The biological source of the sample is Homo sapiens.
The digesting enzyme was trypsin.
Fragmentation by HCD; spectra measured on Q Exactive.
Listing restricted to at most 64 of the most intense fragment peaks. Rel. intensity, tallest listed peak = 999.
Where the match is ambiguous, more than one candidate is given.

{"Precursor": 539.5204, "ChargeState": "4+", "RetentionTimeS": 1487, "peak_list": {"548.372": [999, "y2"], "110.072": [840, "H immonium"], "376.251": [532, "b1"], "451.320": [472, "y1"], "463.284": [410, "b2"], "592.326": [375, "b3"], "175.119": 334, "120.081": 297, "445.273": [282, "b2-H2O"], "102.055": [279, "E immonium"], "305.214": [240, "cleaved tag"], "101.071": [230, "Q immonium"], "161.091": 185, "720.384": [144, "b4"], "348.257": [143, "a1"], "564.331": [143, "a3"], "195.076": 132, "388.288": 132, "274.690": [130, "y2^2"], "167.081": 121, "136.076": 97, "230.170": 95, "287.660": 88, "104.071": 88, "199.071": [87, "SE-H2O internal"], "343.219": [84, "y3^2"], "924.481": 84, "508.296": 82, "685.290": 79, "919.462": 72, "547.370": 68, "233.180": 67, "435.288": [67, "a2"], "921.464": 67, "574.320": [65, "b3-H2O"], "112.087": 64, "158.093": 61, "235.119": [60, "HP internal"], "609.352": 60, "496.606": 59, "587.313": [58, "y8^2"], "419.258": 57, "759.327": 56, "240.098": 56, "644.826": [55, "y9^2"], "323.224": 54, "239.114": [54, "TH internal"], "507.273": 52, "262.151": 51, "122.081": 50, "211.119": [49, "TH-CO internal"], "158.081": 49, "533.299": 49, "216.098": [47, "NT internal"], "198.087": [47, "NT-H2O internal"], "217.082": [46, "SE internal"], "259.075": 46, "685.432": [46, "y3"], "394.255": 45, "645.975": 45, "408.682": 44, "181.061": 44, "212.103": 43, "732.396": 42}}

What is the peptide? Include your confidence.
[TMTpro]-ASEQM[Oxidation]DGDNTTHPK[TMTpro] - 99%

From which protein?
G patch domain-containing protein 8 (GPATCH8, Q9UKJ3), residues 416 to 429.

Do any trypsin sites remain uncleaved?
None.

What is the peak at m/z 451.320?
The peak at m/z 451.320 is y1: the last residue (K), charge 1+.

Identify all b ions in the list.
b1, b2, b3 and b4.